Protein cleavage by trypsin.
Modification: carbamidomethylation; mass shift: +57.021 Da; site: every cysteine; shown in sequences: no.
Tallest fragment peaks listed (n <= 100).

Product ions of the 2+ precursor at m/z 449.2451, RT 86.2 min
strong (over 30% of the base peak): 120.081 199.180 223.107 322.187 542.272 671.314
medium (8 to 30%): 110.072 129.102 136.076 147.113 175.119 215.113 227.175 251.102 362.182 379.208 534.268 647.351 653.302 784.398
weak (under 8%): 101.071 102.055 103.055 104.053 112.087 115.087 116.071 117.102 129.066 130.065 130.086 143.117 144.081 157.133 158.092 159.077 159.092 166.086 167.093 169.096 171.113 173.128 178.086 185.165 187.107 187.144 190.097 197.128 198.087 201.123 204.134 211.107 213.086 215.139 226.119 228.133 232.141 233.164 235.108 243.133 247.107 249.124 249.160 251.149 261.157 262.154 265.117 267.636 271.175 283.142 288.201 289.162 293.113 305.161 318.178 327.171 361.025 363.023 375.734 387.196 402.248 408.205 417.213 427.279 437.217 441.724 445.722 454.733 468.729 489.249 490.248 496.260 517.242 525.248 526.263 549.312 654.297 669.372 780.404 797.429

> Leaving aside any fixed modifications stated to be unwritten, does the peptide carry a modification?
No modifications to list.

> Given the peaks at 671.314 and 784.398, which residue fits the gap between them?
Measured gap 113.084 versus residue mass 113.084: a match to leucine or isoleucine (L/I).

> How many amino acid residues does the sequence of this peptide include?
Peptide length = 7 residues.

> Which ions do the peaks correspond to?
112.087 imm. R-NH3, 120.081 imm. F, 136.076 imm. Y, 158.092 y1-NH3, 175.119 y1, 199.180 a2, 227.175 b2, 235.108 internal YA, 305.161 y2-NH3, 322.187 y2, 437.217 y3, 653.302 y5-H2O, 671.314 y5, 784.398 y6

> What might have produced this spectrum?
LLYADFR (0.95)

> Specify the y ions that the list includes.
y1, y2, y3, y5 and y6.

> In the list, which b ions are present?
b2.

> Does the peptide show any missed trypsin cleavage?
None were missed.

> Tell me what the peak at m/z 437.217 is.
The identity of the m/z 437.217 peak is y3: the last 3 residues (DFR), charge 1+.